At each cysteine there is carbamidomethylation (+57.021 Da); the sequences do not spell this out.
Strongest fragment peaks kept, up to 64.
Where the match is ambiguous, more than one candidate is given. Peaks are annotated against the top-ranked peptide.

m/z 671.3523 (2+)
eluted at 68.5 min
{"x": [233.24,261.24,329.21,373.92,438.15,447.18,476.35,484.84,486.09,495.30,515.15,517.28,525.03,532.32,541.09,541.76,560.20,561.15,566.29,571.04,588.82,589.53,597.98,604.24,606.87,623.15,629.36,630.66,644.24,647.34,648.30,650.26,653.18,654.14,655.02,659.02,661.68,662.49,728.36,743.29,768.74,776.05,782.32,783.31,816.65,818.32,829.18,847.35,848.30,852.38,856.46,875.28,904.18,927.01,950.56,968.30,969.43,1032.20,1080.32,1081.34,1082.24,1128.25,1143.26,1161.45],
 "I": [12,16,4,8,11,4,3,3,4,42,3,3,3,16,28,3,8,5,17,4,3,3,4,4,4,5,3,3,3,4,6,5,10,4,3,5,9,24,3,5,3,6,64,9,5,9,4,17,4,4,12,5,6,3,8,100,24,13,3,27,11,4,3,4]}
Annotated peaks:
- 233.24: a2
- 261.24: b2
- 438.15: y3
- 495.30: y4
- 532.32: a4 or y9-H2O(2+)
- 541.09: y9(2+)
- 560.20: b4
- 566.29: y5
- 650.26: y6-NH3
- 662.49: prec-H2O(2+)
- 782.32: y7
- 783.31: y7+i
- 829.18: b7-H2O
- 847.35: b7
- 848.30: b7+i
- 968.30: y8
- 969.43: y8+i
- 1032.20: b9
- 1081.34: y9
- 1082.24: y9+i
- 1161.45: b10
Possible identities:
- FLIWDTAGQER(+6)	almost certain, 99%
Monoisotopic mass: 1340.6820 Da
Precursor mass error: +6.0 ppm
Explained intensity: 70%
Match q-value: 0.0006

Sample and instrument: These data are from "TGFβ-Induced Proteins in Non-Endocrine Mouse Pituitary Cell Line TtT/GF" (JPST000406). This one is from Mus musculus. Sample conditions: strain: TtT/GF; material: cultured cells; silac mix: vehicle (light) and SB431542 TGFβ receptor I inhibitor (heavy); fraction: fraction 3. Proteins were digested with trypsin. The peptides were measured on LTQ Orbitrap. The fragment scans are low resolution (about ±0.5 m/z).